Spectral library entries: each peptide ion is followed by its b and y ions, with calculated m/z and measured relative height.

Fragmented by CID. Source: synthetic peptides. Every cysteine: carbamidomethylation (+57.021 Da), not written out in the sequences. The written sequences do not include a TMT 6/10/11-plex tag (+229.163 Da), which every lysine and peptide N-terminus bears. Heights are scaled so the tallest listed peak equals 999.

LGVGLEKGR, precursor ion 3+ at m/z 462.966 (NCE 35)
- 175.119: 222 = y1
- 232.140: 37 = y2
- 295.203: 999 = y3^2
- 343.254: 185 = b1
- 359.724: 74 = y4^2
- 400.276: 148 = b2
- 416.266: 111 = y5^2
- 444.777: 962 = y6^2
- 494.311: 333 = y7^2
- 499.344: 370 = b3
- 522.822: 851 = y8^2
- 556.366: 592 = b4
- 578.379: 629 = b7^2
- 589.398: 222 = y3
- 606.889: 925 = b8^2
- 669.450: 296 = b5
- 718.441: 37 = y4
- 798.492: 259 = b6
- 888.546: 74 = y6

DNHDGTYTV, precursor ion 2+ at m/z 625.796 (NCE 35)
- 219.134: 50 = y2
- 345.197: 150 = b1
- 356.167: 75 = b4^2
- 382.197: 50 = y3
- 384.677: 100 = b5^2
- 435.201: 500 = b6^2
- 459.240: 50 = b2
- 516.733: 549 = b7^2
- 540.266: 75 = y5
- 567.257: 999 = b8^2
- 596.299: 275 = b3
- 655.293: 25 = y6
- 711.326: 250 = b4
- 768.347: 75 = b5
- 869.395: 200 = b6
- 906.395: 100 = y8
- 1032.458: 100 = b7

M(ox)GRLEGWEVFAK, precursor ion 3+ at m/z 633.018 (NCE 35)
- 447.313: 666 = y2
- 594.381: 999 = y3
- 602.803: 999 = b8^2
- 652.337: 333 = b9^2
- 693.450: 666 = y4

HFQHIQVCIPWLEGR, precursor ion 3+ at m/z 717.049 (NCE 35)
- 232.140: 40 = y2
- 321.682: 10 = b3^2
- 330.677: 20 = y5^2
- 361.183: 50 = y3
- 367.229: 100 = b1
- 379.203: 50 = y6^2
- 390.211: 340 = b4^2
- 435.745: 20 = y7^2
- 446.753: 220 = b5^2
- 474.267: 120 = y4
- 510.782: 519 = b6^2
- 514.298: 100 = b2
- 515.761: 60 = y8^2
- 560.317: 519 = b7^2
- 565.295: 50 = y9^2
- 629.324: 80 = y10^2
- 640.332: 470 = b8^2
- 642.356: 410 = b3
- 660.346: 290 = y5
- 685.866: 599 = y11^2
- 696.874: 430 = b9^2
- 745.400: 60 = b10^2
- 754.396: 150 = y12^2
- 757.399: 999 = y6
- 779.415: 370 = b4
- 818.425: 70 = y13^2
- 838.440: 110 = b11^2
- 870.483: 210 = y7
- 891.959: 60 = y14^2
- 892.499: 220 = b5
- 894.982: 100 = b12^2
- 959.503: 200 = b13^2
- 988.014: 100 = b14^2
- 1020.558: 40 = b6
- 1030.514: 400 = y8
- 1119.626: 40 = b7
- 1129.582: 300 = y9
- 1257.641: 260 = y10
- 1279.657: 110 = b8
- 1370.725: 30 = y11
- 1392.741: 40 = b9

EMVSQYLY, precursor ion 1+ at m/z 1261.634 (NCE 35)
- 359.213: 20 = b1
- 490.253: 120 = b2
- 589.322: 200 = b3
- 676.354: 110 = b4
- 804.412: 400 = b5
- 967.476: 889 = b6
- 1080.560: 999 = b7